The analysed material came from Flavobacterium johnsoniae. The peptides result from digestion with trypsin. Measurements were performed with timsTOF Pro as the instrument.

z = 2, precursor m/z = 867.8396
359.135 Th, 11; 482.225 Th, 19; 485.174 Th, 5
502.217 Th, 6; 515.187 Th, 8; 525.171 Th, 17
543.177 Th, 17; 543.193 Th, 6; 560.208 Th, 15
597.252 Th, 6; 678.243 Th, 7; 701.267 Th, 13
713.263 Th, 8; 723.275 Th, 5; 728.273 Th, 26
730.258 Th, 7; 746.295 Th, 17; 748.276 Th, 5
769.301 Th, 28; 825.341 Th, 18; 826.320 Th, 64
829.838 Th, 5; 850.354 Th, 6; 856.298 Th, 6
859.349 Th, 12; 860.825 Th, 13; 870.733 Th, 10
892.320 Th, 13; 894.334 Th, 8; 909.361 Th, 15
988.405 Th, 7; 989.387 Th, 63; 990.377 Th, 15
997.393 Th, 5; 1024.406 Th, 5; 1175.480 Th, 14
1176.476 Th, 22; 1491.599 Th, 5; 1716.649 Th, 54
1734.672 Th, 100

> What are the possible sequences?
GWDSNWYGGN(+0.98)DYGDK, high

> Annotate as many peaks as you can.
359.135 is b3, 482.225 is y4, 543.177 is b5-NH3, 560.208 is b5, 597.252 is y5, 728.273 is b6-H2O, 746.295 is b6, 769.301 is y7, 826.320 is y8, 892.320 is b7-NH3, 909.361 is b7, 989.387 is y9, 1175.480 is y10, 1734.672 is parent

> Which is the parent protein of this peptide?
Small ribosomal subunit protein uS3 (rpsC, A5FMZ4), residues 17 to 31.

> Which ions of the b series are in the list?
b3, b5, b6 and b7.

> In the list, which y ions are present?
y4, y5, y7, y8, y9 and y10.